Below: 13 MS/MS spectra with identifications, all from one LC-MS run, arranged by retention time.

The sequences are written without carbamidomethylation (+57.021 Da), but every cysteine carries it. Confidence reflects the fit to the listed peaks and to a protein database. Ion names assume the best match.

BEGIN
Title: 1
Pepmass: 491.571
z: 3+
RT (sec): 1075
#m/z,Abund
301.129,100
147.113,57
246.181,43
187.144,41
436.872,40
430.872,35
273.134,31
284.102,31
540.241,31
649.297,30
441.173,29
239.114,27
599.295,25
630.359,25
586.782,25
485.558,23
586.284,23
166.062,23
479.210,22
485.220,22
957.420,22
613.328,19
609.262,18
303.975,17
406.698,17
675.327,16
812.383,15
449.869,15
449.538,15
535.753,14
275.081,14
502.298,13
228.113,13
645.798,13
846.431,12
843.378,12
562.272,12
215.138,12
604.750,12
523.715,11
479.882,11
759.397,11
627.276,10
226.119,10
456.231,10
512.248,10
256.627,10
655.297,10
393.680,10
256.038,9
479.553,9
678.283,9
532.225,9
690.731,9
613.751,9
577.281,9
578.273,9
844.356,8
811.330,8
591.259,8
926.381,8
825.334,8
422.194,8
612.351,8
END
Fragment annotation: y1 at 147.113, y4 at 502.298, y5 at 630.359, y6 at 759.397, y7 at 846.431, b2 at 239.114, b4 at 441.173, b5 at 540.241, b6 at 627.276, y5-NH3 at 613.328, b6-H2O at 609.262, b8-H2O at 825.334, a5 at 512.248
Peptide candidates:
  THSDVSSEQQNLK 0.99
PTMs: none | Cleavages seen: 8 of 12 | Protein: Glucocorticoid receptor (NR3C1, A0A3Q1M7I4) | Residues whose order the peaks leave open: T1-H2, S3-D4, Q10-L12

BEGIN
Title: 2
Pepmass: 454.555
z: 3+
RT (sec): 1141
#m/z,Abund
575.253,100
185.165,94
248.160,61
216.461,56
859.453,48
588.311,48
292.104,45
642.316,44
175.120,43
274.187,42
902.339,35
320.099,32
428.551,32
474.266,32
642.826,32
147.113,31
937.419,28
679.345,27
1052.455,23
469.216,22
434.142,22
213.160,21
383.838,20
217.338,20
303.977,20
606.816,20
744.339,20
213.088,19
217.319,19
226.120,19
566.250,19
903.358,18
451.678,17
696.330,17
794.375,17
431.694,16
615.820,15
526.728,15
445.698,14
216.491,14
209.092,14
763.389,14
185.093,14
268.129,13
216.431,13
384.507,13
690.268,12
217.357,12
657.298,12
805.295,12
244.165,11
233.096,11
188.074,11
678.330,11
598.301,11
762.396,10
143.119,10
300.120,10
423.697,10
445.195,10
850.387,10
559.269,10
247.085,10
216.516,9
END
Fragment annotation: y1 at 147.113, y2 at 248.160, y7 at 850.387, y8 at 937.419, y8^2 at 469.216, y9 at 1052.455, y9^2 at 526.728, y10^2 at 575.253, y10^3 at 383.838, b2 at 213.160, y10-H2O^2 at 566.250, a2 at 185.165, int. PDS at 300.120
Peptide candidates:
  VLPDSSEDRDTK 0.99
PTMs: none | Cleavages seen: 6 of 11 | Protein: Striatin (STRN, A0A3Q1MGW7) | Residues whose order the peaks leave open: V1-L2, S6-D10

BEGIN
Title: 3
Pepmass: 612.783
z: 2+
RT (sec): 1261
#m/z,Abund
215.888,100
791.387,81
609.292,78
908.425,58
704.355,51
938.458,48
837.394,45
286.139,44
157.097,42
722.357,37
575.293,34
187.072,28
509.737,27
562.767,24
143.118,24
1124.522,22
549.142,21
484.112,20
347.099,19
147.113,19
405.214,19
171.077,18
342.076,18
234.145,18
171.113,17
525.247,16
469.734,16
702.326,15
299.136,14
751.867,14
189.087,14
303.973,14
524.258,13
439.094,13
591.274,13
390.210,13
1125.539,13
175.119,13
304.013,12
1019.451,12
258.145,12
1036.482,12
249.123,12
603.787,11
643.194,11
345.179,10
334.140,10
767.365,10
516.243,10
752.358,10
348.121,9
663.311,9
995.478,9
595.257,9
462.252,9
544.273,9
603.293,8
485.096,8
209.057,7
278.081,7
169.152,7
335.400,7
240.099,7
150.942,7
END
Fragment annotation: y1 at 175.119, y3 at 390.210, y5 at 575.293, y6 at 722.357, y7 at 837.394, y8 at 908.425, y9 at 1036.482, b2 at 189.087, y6-H2O at 704.355, y9-NH3 at 1019.451, y9-H2O^2 at 509.737, b2-H2O at 171.077, b3-H2O at 299.136, precursor-H2O^2 at 603.787, int. ADF at 334.140
Peptide candidates:
  STQADFGQSQR 0.99
PTMs: none | Cleavages seen: 7 of 10 | Protein: Inverted formin-2 (INF2, A0AAA9SIE1) | Residues whose order the peaks leave open: S1-T2, G7-Q8, S9-Q10

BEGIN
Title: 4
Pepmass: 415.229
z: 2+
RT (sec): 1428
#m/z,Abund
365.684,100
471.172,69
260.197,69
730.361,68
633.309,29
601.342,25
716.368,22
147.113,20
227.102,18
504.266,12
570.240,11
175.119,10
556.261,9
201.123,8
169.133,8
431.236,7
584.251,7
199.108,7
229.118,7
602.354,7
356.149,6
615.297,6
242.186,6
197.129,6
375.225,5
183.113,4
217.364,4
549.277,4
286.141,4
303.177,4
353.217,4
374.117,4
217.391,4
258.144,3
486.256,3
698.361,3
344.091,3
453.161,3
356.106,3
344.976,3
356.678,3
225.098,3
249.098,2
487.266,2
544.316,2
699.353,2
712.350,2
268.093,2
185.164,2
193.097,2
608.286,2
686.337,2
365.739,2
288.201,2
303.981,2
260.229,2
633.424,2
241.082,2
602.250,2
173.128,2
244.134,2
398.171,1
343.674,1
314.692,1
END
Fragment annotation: y1 at 175.119, y2 at 303.177, y3 at 431.236, y4 at 544.316, y5 at 601.342, y6 at 716.368, b2 at 229.118, b3 at 286.141, y6-H2O at 698.361, a2 at 201.123, a3 at 258.144
Peptide candidates:
  LDGLQQR 0.99
PTMs: none | Cleavages seen: 6 of 6 | Protein: Protein Niban 2 (NIBAN2, A0AAA9RW37) | Residues whose order the peaks leave open: none
Apparently also in the isolation window: VPEEDLK, 2+, precursor 415.22. Ions: y1 at 147.113, b2 at 197.129, y2 at 260.197, y3 at 375.225, y4 at 504.266, b5 at 570.240, y5 at 633.309, y6 at 730.361

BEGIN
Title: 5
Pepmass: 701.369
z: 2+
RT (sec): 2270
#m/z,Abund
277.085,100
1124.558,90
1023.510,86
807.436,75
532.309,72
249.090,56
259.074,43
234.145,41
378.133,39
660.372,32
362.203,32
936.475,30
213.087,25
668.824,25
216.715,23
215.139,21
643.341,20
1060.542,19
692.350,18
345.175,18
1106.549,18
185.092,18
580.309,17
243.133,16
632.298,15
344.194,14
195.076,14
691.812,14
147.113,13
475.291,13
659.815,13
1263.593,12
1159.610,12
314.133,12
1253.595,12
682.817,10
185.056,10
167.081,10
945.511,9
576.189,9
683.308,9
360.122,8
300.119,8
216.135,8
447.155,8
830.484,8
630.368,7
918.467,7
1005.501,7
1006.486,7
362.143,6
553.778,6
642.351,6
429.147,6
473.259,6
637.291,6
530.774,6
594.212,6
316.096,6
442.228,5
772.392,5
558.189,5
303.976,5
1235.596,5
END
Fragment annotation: y1 at 147.113, y5 at 630.368, y7 at 830.484, y8 at 945.511, y8^2 at 473.259, y9 at 1060.542, y9^2 at 530.774, y10 at 1159.610, y10^2 at 580.309, b2 at 243.133, a2 at 215.139
Peptide candidates:
  ELVDDSINNVRK 0.90
PTMs: none | Cleavages seen: 6 of 11 | Protein: Protein-L-isoaspartate(D-aspartate) O-methyltransferase (PCMT1, P15246) | Residues whose order the peaks leave open: E1-L2, S6-I7, N8-R11

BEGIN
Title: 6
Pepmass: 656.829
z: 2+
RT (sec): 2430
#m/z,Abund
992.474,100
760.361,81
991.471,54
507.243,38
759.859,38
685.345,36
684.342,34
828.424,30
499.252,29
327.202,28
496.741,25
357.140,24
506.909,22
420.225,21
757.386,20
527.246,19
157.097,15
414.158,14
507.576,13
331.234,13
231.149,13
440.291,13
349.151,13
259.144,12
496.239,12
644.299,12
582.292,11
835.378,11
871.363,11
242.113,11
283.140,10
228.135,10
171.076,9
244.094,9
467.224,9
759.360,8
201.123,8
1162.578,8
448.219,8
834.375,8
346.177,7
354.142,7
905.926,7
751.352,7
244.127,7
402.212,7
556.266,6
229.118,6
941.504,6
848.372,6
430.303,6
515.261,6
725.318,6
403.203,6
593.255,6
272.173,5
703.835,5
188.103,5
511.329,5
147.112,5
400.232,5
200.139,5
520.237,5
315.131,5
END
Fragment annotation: y2 at 272.173, y3 at 400.232, y4 at 515.261, y5 at 644.299, y6 at 757.386, y7 at 828.424, y8 at 941.504, b6 at 556.266, b4-H2O at 354.142, b5-H2O at 467.224
Peptide candidates:
  EGANLALEDQPR 0.90
PTMs: none | Cleavages seen: 7 of 11 | Protein: tRNA (guanine(26)-N(2))-dimethyltransferase (TRMT1, F6R277) | Residues whose order the peaks leave open: E1-N4, P11-R12

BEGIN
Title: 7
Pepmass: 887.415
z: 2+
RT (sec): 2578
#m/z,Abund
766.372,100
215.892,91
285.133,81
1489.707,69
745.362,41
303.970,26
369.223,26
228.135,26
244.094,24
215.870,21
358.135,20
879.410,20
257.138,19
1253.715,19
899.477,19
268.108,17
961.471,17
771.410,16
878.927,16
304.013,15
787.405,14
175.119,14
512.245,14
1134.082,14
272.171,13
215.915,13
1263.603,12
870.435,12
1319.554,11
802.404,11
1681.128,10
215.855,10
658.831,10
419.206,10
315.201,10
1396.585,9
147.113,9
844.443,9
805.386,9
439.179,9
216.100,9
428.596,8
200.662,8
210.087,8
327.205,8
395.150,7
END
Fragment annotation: y1 at 175.119, y2 at 272.171, y7 at 787.405, y9 at 961.471, y12 at 1263.603, y14 at 1489.707, y14^2 at 745.362, b2 at 285.133, a2 at 257.138
Peptide candidates:
  FHPESQSSSPEAAFPR 0.90
PTMs: none | Cleavages seen: 6 of 15 | Protein: Zinc finger protein 280C (ZNF280C, F1N3D2) | Residues whose order the peaks leave open: F1-H2, P3-E4, S5-S7, P10-F14

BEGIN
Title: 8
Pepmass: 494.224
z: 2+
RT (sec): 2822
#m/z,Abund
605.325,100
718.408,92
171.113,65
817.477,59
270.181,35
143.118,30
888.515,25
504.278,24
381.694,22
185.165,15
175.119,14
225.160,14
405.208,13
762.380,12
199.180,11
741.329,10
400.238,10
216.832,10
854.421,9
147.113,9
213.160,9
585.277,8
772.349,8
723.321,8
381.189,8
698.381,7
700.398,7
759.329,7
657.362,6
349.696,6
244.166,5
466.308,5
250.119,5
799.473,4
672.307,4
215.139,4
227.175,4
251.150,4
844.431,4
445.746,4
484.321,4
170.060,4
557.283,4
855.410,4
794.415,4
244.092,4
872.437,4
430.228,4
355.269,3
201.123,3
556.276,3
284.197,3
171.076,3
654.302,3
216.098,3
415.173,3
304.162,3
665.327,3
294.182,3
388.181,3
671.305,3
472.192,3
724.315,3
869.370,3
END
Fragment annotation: y1 at 147.113, y2 at 294.182, y4 at 556.276, y5 at 671.305, y6 at 772.349, b2 at 216.098, y7-NH3 at 869.370
Peptide candidates:
  TNTDDFFK 0.90
PTMs: none | Cleavages seen: 5 of 7 | Protein: E3 ubiquitin-protein ligase MYCBP2 (MYCBP2, A0AAA9SEE8) | Residues whose order the peaks leave open: T1-N2, D5-F6
Apparently also in the isolation window: VAVLTVTER, 2+, precursor 494.30. Ions: b2 at 171.113, y1 at 175.119, b3 at 270.181, y2 at 304.162, y3 at 405.208, y4 at 504.278, y5 at 605.325, y6 at 718.408, y7 at 817.477, y8 at 888.515

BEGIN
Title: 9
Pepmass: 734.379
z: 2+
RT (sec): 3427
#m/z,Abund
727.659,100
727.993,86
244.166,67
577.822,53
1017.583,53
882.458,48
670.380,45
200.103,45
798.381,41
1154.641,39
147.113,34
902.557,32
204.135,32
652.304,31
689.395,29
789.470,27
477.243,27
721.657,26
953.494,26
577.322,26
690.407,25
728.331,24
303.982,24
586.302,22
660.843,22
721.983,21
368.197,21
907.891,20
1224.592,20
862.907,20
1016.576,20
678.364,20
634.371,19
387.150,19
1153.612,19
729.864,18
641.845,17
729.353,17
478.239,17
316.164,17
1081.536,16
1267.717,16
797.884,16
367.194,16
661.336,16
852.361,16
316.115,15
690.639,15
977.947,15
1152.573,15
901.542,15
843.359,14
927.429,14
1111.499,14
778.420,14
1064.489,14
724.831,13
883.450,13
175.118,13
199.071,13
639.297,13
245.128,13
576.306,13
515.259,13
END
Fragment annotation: y1 at 147.113, y2 at 244.166, y6 at 670.380, y8 at 882.458, y9 at 953.494, y9^2 at 477.243, y10 at 1081.536, y11 at 1152.573, y13^2 at 660.843, b2 at 245.128, b3 at 316.164, b5 at 515.259, b6 at 586.302, b8 at 798.381, b11 at 1111.499, b12 at 1224.592, int. PDPSEI at 639.297
Peptide candidates:
  FPAAQAPDPSEIPK 0.99
PTMs: none | Cleavages seen: 10 of 13 | Protein: Actin binding LIM protein 1 (ABLIM1, A0A3Q1MQ81) | Residues whose order the peaks leave open: P7-D8, P9-E11

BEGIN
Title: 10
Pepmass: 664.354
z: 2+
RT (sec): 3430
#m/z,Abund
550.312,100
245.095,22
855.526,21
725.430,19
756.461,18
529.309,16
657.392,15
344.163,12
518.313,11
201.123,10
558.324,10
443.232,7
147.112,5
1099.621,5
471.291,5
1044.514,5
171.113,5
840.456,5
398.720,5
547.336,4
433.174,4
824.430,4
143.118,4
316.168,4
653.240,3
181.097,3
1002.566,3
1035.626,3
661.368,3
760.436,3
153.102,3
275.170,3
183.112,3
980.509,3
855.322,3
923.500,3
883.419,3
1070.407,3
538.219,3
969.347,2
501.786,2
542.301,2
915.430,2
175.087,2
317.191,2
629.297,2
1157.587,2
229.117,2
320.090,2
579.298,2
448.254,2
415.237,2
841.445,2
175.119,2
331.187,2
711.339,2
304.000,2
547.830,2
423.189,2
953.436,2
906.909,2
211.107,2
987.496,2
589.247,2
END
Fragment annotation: y1 at 175.119, y5 at 529.309, y7 at 725.430, y8 at 840.456, y9 at 987.496, y10 at 1044.514, y11 at 1157.587, y11^2 at 579.298, b2 at 171.113, y10-CH4SO at 980.509, b2-H2O at 153.102, a2 at 143.118
Peptide candidates:
  AVLGM(ox)DPVPGSIR 0.99
PTMs: oxidation on M5 | Cleavages seen: 7 of 12 | Protein: Diphosphomevalonate decarboxylase (MVD, Q0P570) | Residues whose order the peaks leave open: A1-V2, P7-V8, P9-I12
Apparently also in the isolation window: EVPM(ox)VVVSPVGAK, 2+, precursor 664.37. Ions: y1 at 147.112, b2 at 229.117, y3 at 275.170, y5 at 471.291, y6 at 558.324, y7 at 657.392, y8 at 756.461, y9 at 855.526, y10 at 1002.566, y11 at 1099.621

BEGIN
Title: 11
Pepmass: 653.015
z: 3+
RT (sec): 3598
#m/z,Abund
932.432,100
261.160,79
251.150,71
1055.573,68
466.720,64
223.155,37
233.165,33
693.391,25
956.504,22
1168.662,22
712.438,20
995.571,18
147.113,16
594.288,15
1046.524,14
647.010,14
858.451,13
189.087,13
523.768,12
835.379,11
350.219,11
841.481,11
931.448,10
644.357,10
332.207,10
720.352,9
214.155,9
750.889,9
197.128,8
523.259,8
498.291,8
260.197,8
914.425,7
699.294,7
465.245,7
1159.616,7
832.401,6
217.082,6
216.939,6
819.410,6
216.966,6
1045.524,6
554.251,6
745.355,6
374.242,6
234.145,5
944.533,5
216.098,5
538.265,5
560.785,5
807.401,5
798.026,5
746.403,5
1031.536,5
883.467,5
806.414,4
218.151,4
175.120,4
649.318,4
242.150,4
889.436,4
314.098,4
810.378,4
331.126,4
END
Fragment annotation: y1 at 147.113, y2 at 260.197, y9 at 995.571, y9^2 at 498.291, y13^2 at 693.391, y16^2 at 858.451, b2 at 242.150, y15-NH3^2 at 806.414, b5-H2O at 554.251, b8-H2O at 807.401, a2 at 214.155, precursor-H2O^3 at 647.010
Peptide candidates:
  QLSQDPVGHPIMHLSGIK 0.90
PTMs: none | Cleavages seen: 5 of 17 | Residues whose order the peaks leave open: Q1-L2, S3-D5, P6-H9, P10-G16
Apparently also in the isolation window: HLVDEPQNLIK, 2+, precursor 653.36. Ions: b2 at 251.150, b3 at 350.219, b4 at 465.245, b5 at 594.288, y6 at 712.438, y7 at 841.481, y8 at 956.504, b9 at 1046.524, y9 at 1055.573, b10 at 1159.616, y10 at 1168.662

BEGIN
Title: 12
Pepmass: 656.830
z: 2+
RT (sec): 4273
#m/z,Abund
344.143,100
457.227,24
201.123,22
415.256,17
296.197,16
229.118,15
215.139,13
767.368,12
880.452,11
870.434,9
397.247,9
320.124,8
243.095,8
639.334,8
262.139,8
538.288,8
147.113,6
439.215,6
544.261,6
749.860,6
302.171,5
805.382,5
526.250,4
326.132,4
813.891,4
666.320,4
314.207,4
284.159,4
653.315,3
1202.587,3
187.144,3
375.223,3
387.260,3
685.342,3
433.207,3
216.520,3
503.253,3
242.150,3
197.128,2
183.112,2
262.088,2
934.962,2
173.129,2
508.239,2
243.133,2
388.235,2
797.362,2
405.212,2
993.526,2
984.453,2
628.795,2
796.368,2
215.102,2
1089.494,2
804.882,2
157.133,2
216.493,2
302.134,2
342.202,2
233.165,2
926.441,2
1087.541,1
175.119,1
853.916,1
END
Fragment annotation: y1 at 175.119, y4 at 503.253, y5 at 666.320, y6 at 767.368, y7 at 880.452, b3 at 320.124, b4 at 433.207, a4 at 405.212
Peptide candidates:
  GDFIITYDVNR 0.90
PTMs: none | Cleavages seen: 6 of 10 | Protein: Inter-alpha-trypsin inhibitor heavy chain H3 (ITIH3, P56652) | Residues whose order the peaks leave open: G1-F3, D8-N10

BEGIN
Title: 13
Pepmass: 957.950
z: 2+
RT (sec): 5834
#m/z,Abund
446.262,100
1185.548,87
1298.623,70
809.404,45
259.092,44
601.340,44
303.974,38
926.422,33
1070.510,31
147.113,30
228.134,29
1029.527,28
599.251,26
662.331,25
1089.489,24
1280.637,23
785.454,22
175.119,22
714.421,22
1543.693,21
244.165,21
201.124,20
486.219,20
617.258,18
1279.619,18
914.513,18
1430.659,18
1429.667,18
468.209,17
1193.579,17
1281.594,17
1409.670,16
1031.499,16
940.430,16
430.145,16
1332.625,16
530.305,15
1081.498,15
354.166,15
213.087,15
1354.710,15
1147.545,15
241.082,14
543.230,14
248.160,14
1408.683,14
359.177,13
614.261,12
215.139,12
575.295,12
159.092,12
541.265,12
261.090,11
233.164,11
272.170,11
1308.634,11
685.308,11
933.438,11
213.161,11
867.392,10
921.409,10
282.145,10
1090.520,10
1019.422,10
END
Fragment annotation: y1 at 147.113, y2 at 248.160, y4 at 446.262, y5 at 575.295, y6 at 662.331, y7 at 809.404, y9 at 1070.510, y10 at 1185.548, y11 at 1298.623, y12 at 1429.667, y13 at 1543.693, b2 at 259.092, b4 at 486.219, b5 at 617.258, y11-NH3 at 1281.594, b2-H2O at 241.082, b3-H2O at 354.166, b4-H2O at 468.209, b5-H2O at 599.251, int. LN at 228.134, int. LNM at 359.177, y12+i at 1430.659
Peptide candidates:
  EELNMIDNFFSEPTTK 0.90
PTMs: none | Cleavages seen: 12 of 15 | Protein: Oxidation resistance protein 1 (NCOA7, F1MP72) | Residues whose order the peaks leave open: N8-F9, P13-T14

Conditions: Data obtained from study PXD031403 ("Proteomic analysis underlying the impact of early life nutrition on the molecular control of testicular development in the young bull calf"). Sample from Bos taurus. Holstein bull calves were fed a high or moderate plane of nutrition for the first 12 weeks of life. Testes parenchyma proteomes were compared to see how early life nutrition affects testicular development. Experimental condition: material: testes parenchyma. The protease here was trypsin. Fragmentation by HCD; spectra measured on Q Exactive.